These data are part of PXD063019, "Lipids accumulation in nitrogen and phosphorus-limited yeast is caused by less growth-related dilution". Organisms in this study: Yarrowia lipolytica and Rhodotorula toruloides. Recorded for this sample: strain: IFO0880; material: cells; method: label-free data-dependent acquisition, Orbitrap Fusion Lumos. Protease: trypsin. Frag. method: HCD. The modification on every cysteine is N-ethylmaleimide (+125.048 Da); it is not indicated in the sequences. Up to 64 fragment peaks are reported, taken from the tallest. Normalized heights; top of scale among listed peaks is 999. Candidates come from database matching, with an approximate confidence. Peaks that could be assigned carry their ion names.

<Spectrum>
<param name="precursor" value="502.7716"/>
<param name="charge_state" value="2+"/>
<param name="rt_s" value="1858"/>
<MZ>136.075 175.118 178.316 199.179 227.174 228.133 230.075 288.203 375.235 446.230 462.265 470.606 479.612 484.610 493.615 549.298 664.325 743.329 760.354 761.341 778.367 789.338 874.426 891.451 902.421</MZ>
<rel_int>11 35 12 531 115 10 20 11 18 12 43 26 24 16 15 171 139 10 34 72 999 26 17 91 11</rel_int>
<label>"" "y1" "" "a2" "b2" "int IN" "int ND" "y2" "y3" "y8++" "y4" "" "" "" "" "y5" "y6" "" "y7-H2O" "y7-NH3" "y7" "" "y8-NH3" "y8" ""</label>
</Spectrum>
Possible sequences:
1. LINDSSSLR	near certain
PTMs: none; Elemental formula: C41H73N13O16; Cleavages seen: 8 of 8; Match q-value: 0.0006; Stretches of unproven order: none